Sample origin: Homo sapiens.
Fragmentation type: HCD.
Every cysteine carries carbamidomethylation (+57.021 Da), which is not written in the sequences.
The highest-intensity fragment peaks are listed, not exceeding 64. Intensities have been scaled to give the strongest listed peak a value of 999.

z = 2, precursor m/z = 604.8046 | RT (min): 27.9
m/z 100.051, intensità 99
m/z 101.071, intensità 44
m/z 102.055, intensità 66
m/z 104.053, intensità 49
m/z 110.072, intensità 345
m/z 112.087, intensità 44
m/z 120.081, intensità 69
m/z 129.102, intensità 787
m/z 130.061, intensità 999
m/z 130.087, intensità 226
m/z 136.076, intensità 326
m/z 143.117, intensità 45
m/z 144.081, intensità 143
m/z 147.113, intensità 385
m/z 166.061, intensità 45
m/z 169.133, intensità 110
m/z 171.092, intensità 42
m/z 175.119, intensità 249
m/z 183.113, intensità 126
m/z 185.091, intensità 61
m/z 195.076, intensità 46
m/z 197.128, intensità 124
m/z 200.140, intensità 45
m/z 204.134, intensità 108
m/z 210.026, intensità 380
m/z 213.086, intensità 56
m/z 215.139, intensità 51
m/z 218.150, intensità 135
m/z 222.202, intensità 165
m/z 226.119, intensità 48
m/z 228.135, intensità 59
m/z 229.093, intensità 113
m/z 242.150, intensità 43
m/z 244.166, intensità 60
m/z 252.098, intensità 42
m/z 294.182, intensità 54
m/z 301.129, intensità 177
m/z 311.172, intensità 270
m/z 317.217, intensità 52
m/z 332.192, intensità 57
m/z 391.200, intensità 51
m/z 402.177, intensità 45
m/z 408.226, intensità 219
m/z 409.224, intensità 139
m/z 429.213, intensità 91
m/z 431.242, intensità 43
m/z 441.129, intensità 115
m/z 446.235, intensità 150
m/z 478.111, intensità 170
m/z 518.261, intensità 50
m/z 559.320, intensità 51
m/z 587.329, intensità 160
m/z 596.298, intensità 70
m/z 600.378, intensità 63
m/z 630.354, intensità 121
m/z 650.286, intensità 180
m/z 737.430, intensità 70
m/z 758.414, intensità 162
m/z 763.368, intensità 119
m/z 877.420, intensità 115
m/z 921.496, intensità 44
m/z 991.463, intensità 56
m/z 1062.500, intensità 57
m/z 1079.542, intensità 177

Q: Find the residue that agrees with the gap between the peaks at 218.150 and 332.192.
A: A gap of 114.042 fits asparagine (N), residue mass 114.043.

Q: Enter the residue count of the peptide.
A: It has 12 residues.

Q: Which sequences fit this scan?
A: (+42.01)-STGYGAAINNAK
Match confidence: highly likely, 90%
Other contenders: nothing close

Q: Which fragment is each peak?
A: 102.055 (a(1)), 129.102 (y(1)-H2O), 130.087 (y(1)-NH3), 136.076 (imm Y), 147.113 (y(1)), 200.140 (y(2)-H2O), 213.086 (b(2)-H2O), 218.150 (y(2)), 332.192 (y(3)), 429.213 (y(4)-NH3), 446.235 (y(4)), 559.320 (y(5)), 630.354 (y(6)), 650.286 (b(7)), 758.414 (y(8)), 763.368 (b(8)), 877.420 (b(9)), 921.496 (y(9)), 991.463 (b(10)), 1062.500 (b(11)), 1079.542 (y(11))

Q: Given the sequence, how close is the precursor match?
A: Taking 604.7989 as the calculated m/z, the error equals +9.4 ppm.